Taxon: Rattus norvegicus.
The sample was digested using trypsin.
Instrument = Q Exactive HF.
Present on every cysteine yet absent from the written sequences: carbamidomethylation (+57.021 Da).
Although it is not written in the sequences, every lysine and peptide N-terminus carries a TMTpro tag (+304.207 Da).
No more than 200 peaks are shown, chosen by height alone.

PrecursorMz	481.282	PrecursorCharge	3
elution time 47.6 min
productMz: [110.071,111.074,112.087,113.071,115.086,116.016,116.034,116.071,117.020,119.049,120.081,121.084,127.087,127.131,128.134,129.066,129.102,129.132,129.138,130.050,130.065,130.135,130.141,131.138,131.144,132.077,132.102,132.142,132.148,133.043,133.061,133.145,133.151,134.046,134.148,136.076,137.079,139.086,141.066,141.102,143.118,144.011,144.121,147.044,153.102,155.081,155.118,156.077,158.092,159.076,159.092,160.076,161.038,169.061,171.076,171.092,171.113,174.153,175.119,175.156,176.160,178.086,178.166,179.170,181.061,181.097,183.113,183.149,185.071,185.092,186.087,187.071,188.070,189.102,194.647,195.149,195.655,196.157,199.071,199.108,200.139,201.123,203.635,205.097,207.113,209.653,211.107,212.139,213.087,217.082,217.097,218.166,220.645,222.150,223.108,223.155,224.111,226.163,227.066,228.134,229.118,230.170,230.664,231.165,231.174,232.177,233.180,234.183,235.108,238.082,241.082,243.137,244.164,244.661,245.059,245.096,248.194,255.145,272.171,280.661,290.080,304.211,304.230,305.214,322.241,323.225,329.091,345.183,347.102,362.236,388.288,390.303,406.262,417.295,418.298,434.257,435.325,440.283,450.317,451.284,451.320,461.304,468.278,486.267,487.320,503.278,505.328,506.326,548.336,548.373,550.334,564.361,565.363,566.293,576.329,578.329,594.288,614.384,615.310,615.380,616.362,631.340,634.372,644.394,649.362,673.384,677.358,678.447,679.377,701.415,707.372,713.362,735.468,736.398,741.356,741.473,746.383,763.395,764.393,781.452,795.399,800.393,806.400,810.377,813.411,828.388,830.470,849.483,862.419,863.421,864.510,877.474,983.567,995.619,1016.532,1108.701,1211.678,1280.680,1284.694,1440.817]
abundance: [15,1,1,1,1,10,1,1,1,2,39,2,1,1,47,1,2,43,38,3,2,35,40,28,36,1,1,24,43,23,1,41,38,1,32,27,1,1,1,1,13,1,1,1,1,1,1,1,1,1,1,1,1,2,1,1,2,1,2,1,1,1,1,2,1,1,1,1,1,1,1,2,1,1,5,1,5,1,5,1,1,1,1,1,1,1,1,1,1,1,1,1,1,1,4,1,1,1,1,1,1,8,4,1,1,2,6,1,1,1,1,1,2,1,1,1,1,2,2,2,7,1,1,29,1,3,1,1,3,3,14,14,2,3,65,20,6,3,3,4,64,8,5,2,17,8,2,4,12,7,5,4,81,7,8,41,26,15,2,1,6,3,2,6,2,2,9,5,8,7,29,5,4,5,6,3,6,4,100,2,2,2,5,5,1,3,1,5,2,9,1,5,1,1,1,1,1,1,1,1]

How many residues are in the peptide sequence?
Residue count: 7.

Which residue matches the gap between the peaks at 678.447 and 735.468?
The gap amounts to 57.021; the matching residue is glycine (G) at residue mass 57.021.

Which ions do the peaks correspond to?
127.13 -> reporter ion; 128.13 -> reporter ion; 129.13 -> reporter ion; 129.14 -> reporter ion; 130.14 -> reporter ion; 130.14 -> reporter ion; 131.14 -> reporter ion; 131.14 -> reporter ion; 132.14 -> reporter ion; 132.15 -> reporter ion; 133.04 -> immonium C(cam); 133.15 -> reporter ion; 133.15 -> reporter ion; 134.15 -> reporter ion; 143.12 -> internal GI-CO; 144.12 -> internal GI-CO isotope; 159.08 -> internal EG-CO; 169.06 -> internal EG-H2O; 171.11 -> internal GI; 187.07 -> internal EG; 200.14 -> internal IN-CO; 226.16 -> y1++; 228.13 -> internal IN; 290.08 -> internal CE; 305.21 -> intact tag; 329.09 -> internal CEG-H2O; 347.10 -> internal CEG; 390.30 -> a1; 418.30 -> b1; 451.32 -> y1; 548.34 -> y2-NH3; 550.33 -> a2; 565.36 -> y2; 578.33 -> b2; 678.45 -> y3; 679.38 -> a3; 707.37 -> b3; 735.47 -> y4; 736.40 -> a4; 746.38 -> b4-H2O; 764.39 -> b4; 849.48 -> a5; 864.51 -> y5; 877.47 -> b5

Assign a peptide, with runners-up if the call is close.
ICEGINK
Assignment confidence: 99%
Not ruled out: none in contention

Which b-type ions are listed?
b1, b2, b3, b4 and b5.

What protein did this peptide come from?
TNF alpha induced protein 8 like 3 (Tnfaip8l3, F1LX20), residues 218 to 224.

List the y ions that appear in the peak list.
y1, y2, y3, y4 and y5.

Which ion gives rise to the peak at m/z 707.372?
m/z 707.372 is assigned as b3, that is, the first 3 residues (ICE), charge 1+.